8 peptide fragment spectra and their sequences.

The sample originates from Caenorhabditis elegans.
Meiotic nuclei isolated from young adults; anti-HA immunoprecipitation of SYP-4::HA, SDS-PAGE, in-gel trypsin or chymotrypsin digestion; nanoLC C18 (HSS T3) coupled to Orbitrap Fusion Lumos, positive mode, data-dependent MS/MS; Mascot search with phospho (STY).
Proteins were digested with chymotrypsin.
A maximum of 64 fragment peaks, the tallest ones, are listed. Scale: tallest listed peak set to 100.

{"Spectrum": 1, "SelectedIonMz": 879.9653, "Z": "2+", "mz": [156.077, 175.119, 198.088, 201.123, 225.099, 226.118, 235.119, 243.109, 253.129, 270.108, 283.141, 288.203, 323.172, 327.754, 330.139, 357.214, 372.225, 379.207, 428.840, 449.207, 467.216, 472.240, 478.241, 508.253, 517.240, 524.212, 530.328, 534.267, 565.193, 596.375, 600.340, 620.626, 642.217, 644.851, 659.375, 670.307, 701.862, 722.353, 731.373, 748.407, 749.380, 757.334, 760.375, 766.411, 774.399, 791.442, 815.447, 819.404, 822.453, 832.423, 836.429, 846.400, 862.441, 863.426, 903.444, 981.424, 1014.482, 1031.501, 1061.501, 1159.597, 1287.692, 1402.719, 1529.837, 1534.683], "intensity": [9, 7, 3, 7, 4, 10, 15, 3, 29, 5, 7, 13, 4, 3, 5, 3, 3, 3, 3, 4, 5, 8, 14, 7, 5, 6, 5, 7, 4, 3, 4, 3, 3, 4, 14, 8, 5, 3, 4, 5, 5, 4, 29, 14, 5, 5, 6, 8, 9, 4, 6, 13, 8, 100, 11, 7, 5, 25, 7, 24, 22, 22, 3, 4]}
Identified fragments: 175.119 -> y(1) +R; 288.203 -> y(2) +I; 530.328 -> y(4) +LE; 659.375 -> y(5) +E; 774.399 -> y(6) +D; 903.444 -> y(7) +E; 1031.501 -> y(8) +Q; 1159.597 -> y(9) +K; 1287.692 -> y(10) +K; 1402.719 -> y(11) +D; 701.862 -> y(11)²⁺; 822.453 -> y(13)²⁺ +LK; 357.214 -> b(3) +DLK; 472.240 -> b(4) +D; 600.340 -> b(5) +K; 1014.482 -> y(8)-NH3; 201.123 -> a(2); 372.225 -> internal KDK
Top hit: DLKDKKQEDELEIR, probability 0.99
Chemical formula: C74H127N21O28
Monoisotopic mass: 1757.9159 Da
Neutral mass: 1757.916 Da
Peptide ends: one end was not made by the enzyme

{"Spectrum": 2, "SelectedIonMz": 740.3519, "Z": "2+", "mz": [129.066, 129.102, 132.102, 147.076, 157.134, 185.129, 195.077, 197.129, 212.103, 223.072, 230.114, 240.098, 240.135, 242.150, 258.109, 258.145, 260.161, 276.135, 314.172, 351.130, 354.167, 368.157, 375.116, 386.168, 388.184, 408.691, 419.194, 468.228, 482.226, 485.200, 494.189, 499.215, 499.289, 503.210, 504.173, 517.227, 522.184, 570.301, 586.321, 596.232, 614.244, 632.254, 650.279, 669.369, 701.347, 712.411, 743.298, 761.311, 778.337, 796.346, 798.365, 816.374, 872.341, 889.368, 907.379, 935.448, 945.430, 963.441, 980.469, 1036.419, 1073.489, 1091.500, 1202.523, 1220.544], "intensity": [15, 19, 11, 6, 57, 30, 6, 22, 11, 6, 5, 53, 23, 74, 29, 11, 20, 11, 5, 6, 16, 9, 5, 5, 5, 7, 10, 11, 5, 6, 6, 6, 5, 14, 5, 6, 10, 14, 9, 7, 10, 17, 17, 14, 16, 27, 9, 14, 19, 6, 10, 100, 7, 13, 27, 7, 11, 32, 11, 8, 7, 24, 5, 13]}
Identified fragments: 132.102 -> y(1) +L; 260.161 -> y(2) +Q; 185.129 -> b(2) +AI; 314.172 -> b(3) +E; 499.289 -> b(5) +KG; 586.321 -> b(6) +S; 701.347 -> b(7) +D; 816.374 -> b(8) +D; 408.691 -> b(8)²⁺; 963.441 -> b(9) +F; 482.226 -> b(9)²⁺; 1091.500 -> b(10) +Q; 1220.544 -> b(11) +E; 242.150 -> y(2)-H2O; 798.365 -> b(8)-H2O; 945.430 -> b(9)-H2O; 1073.489 -> b(10)-H2O; 1202.523 -> b(11)-H2O; 157.134 -> a(2); 935.448 -> a(9); 368.157 -> internal QEQ-H2O; 375.116 -> internal GSDD; 386.168 -> internal QEQ; 388.184 -> internal KGSD
Top hit: AIEKGSDDFQEQL, probability 0.99
Chemical formula: C63H98N16O25
Monoisotopic mass: 1478.6889 Da
Neutral mass: 1478.689 Da
Peptide ends: one end was not made by the enzyme

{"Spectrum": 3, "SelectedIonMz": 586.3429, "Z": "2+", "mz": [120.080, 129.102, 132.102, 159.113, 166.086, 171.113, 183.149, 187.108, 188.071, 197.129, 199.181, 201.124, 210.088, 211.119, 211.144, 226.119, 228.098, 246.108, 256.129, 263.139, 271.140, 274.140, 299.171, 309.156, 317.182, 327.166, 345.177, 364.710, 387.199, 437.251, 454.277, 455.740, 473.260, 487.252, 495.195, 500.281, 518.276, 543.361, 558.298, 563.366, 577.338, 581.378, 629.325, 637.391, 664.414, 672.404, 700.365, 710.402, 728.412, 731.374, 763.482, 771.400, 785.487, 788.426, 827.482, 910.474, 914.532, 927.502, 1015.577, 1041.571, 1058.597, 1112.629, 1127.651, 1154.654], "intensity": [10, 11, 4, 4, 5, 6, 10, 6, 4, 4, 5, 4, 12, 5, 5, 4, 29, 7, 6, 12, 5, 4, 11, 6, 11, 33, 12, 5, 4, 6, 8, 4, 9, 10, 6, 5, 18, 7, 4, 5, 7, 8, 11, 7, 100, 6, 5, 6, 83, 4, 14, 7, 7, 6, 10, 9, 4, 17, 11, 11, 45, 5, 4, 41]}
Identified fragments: 132.102 -> y(1) +L; 543.361 -> y(5); 672.404 -> y(6) +E; 785.487 -> y(7) +I; 914.532 -> y(8) +E; 1015.577 -> y(9) +T; 387.199 -> b(3) +RTE; 500.281 -> b(4) +I; 629.325 -> b(5) +E; 700.365 -> b(6) +A; 771.400 -> b(7) +A; 927.502 -> b(8) +R; 910.474 -> b(8)-NH3; 455.740 -> b(8)-NH3²⁺; 577.338 -> precursor-H2O²⁺
Top hit: RTEIEAARLL, probability 0.90
Chemical formula: C50H90N16O16
Monoisotopic mass: 1170.6721 Da
Neutral mass: 1170.671 Da
Peptide ends: one end was not made by the enzyme

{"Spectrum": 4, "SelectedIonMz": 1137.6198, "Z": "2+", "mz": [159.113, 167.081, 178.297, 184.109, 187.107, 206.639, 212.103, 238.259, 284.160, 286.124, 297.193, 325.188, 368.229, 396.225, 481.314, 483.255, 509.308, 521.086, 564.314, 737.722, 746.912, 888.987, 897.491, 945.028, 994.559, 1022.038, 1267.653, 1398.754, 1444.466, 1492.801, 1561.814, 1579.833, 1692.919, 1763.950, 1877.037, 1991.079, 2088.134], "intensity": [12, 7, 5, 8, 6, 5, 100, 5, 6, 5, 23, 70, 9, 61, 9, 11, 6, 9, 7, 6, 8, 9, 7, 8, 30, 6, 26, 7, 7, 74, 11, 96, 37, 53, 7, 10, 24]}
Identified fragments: 994.559 -> y(8); 1267.653 -> y(11) +SAD; 1492.801 -> y(13) +PK; 1579.833 -> y(14) +S; 1692.919 -> y(15) +I; 1763.950 -> y(16) +A; 1877.037 -> y(17) +I; 1991.079 -> y(18) +N; 2088.134 -> y(19) +P; 187.107 -> b(2) +SV; 284.160 -> b(3) +P; 1561.814 -> y(14)-H2O; 564.314 -> b(6)-H2O; 159.113 -> a(2); 184.109 -> internal PN-CO; 212.103 -> internal PN; 325.188 -> internal PNI; 396.225 -> internal PNIA; 509.308 -> internal PNIAI
Top hit: SVPNIAISPKSADREIISTLY, probability 0.90
Chemical formula: C101H168N26O33
Monoisotopic mass: 2273.2267 Da
Neutral mass: 2273.225 Da
Peptide ends: one end was not made by the enzyme

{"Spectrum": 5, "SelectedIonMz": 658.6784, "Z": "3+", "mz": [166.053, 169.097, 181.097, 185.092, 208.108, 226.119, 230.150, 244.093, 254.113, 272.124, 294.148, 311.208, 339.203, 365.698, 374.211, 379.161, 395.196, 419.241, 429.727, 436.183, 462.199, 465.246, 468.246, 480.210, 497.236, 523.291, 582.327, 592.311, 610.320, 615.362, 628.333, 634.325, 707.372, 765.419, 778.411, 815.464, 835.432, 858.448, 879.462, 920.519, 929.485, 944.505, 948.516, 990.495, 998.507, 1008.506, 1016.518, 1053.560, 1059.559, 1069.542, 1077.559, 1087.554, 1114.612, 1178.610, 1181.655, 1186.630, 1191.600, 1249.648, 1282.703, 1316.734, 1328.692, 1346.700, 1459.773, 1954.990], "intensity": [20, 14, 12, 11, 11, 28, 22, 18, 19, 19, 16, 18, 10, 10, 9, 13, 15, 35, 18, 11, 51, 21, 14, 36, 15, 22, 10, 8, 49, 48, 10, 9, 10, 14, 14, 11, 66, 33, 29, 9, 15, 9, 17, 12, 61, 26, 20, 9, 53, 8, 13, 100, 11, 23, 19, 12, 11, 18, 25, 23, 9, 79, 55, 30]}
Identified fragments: 166.053 -> y(1) +M(+15.99); 294.148 -> y(2) +K; 395.196 -> y(3) +T; 523.291 -> y(4) +K; 765.419 -> y(6) +LE; 879.462 -> y(7) +N; 1008.506 -> y(8) +E; 1178.610 -> y(10) +GL; 1249.648 -> y(11) +A; 1346.700 -> y(12) +P; 1459.773 -> y(13) +L; 226.119 -> b(2) +QP; 628.333 -> b(6); 230.150 -> y(2)-CH4SO; 634.325 -> y(5)-H2O; 374.211 -> y(6)-H2O²⁺; 815.464 -> y(7)-CH4SO; 944.505 -> y(8)-CH4SO; 990.495 -> y(8)-H2O; 1114.612 -> y(10)-CH4SO; 1282.703 -> y(12)-CH4SO; 1328.692 -> y(12)-H2O; 208.108 -> b(2)-H2O; 497.236 -> b(5)-H2O; 610.320 -> b(6)-H2O; 707.372 -> b(7)-H2O; 778.411 -> b(8)-H2O; 835.432 -> b(9)-H2O; 948.516 -> b(10)-H2O; 1077.559 -> b(11)-H2O; 1191.600 -> b(12)-H2O; 169.097 -> internal PA; 185.092 -> internal PS; 244.093 -> internal EN; 339.203 -> internal LPAG; 468.246 -> internal PAGLE
Top hit: QPSTTLPAGLENLEKTKM(+15.99), probability 0.99
Chemical formula: C84H144N22O30S
Monoisotopic mass: 1973.0139 Da
Neutral mass: 1973.013 Da
Peptide ends: one end was not made by the enzyme

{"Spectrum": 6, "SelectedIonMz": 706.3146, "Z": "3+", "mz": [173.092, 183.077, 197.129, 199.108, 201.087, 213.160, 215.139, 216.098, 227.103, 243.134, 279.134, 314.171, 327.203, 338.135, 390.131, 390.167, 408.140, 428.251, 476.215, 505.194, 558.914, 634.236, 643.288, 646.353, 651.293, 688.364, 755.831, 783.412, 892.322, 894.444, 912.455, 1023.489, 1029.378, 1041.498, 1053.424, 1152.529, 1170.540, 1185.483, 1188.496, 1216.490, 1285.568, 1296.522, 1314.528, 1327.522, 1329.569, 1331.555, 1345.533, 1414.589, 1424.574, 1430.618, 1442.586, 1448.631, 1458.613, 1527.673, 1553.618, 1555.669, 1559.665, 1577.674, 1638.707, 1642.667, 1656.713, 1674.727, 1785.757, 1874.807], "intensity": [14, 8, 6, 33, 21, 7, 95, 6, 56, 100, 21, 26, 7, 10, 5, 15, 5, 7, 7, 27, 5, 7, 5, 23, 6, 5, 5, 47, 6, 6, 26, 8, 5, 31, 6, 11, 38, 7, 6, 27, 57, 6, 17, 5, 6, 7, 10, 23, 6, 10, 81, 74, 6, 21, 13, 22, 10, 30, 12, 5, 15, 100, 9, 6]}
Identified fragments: 646.353 -> y(5); 783.412 -> y(6) +H; 912.455 -> y(7) +E; 1041.498 -> y(8) +E; 1170.540 -> y(9) +E; 1285.568 -> y(10) +D; 643.288 -> y(10)²⁺; 1448.631 -> y(11) +Y; 1577.674 -> y(12) +E; 1674.727 -> y(13) +P; 1874.807 -> y(15) +AE; 243.134 -> b(2) +LE; 314.171 -> b(3) +A; 894.444 -> y(7)-H2O; 1023.489 -> y(8)-H2O; 1152.529 -> y(9)-H2O; 1430.618 -> y(11)-H2O; 1559.665 -> y(12)-H2O; 1656.713 -> y(13)-H2O; 1785.757 -> y(14)-H2O; 215.139 -> a(2); 173.092 -> internal EA-CO; 183.077 -> internal EA-H2O; 199.108 -> internal EP-CO; 201.087 -> internal EA; 227.103 -> internal EP; 390.131 -> internal EYD-H2O; 390.167 -> internal PEY; 408.140 -> internal EYD; 505.194 -> internal PEYD; 634.236 -> internal PEYDE
Top hit: LEAEPEYDEEEHREQIT, probability 0.99
Chemical formula: C89H133N23O37
Monoisotopic mass: 2115.9233 Da
Neutral mass: 2115.922 Da
Peptide ends: one end was not made by the enzyme

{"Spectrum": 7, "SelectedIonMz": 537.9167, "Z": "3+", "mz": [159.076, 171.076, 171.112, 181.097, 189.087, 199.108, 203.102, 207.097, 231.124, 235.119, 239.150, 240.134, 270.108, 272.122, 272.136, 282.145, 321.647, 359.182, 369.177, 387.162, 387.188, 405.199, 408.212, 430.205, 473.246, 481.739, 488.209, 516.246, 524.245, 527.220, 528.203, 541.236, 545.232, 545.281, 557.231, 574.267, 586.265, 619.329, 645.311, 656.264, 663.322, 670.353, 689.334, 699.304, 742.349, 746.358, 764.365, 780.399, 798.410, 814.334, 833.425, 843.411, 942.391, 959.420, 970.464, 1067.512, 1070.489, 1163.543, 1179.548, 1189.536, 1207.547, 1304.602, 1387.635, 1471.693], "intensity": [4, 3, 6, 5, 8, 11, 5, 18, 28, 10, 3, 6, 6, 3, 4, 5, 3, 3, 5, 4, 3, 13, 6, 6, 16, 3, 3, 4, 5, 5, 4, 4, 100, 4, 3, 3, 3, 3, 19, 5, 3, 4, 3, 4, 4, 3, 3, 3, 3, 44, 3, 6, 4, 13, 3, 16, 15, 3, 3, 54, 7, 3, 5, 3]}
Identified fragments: 207.097 -> y(2) +TS; 405.199 -> y(4) +PT; 670.353 -> y(6) +KH; 798.410 -> y(7) +Q; 970.464 -> y(9) +GD; 1067.512 -> y(10) +P; 159.076 -> b(2) +GT; 430.205 -> b(4) +DR; 545.232 -> b(5) +D; 321.647 -> b(6)²⁺ +P; 699.304 -> b(7) +G; 814.334 -> b(8) +D; 942.391 -> b(9) +Q; 1070.489 -> b(10) +K; 1207.547 -> b(11) +H; 1304.602 -> b(12) +P; 189.087 -> y(2)-H2O; 387.188 -> y(4)-H2O; 524.245 -> y(5)-H2O; 780.399 -> y(7)-H2O; 527.220 -> b(5)-H2O; 528.203 -> b(5)-NH3; 1189.536 -> b(11)-H2O; 1387.635 -> b(13)-H2O; 1179.548 -> a(11); 171.112 -> internal PT-CO; 181.097 -> internal PT-H2O; 199.108 -> internal PT; 203.102 -> internal TT; 235.119 -> internal HP; 270.108 -> internal DPG; 272.136 -> internal DR; 387.162 -> internal DRD; 488.209 -> internal TDRD; 663.322 -> internal PGDQKH
Top hit: GTDRDPGDQKHPTTS, probability 0.99
Chemical formula: C64H102N22O27
Monoisotopic mass: 1610.7285 Da
Neutral mass: 1610.728 Da
Peptide ends: one end was not made by the enzyme

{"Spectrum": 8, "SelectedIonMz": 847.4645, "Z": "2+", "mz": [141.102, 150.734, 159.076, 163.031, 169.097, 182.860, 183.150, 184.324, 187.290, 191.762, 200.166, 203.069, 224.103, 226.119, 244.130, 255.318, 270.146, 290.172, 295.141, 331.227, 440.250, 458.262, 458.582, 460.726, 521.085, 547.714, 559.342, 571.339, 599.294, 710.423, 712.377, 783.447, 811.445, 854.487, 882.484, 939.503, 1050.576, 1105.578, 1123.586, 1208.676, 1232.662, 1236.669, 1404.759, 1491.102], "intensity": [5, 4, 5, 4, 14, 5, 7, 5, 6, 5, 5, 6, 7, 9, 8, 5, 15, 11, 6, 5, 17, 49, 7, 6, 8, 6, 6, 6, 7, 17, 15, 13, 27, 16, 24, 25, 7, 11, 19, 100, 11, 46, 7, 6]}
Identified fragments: 290.172 -> y(3) +TGL; 458.262 -> y(5) +PA; 571.339 -> y(6) +L; 599.294 -> b(6); 712.377 -> b(7) +I; 811.445 -> b(8) +V; 882.484 -> b(9) +A; 939.503 -> b(10) +G; 1123.586 -> b(12) +PS; 1236.669 -> b(13) +L; 1404.759 -> b(15) +PA; 440.250 -> y(5)-H2O; 1105.578 -> b(12)-H2O; 783.447 -> a(8); 854.487 -> a(9); 1208.676 -> a(13); 141.102 -> internal PA-CO; 159.076 -> internal TG; 169.097 -> internal PA; 226.119 -> internal AGP; 270.146 -> internal PAT
Top hit: ARNGEAIVAGPSLPATGL, probability 0.90
Chemical formula: C73H124N22O24
Monoisotopic mass: 1692.9159 Da
Neutral mass: 1692.914 Da
Peptide ends: one end was not made by the enzyme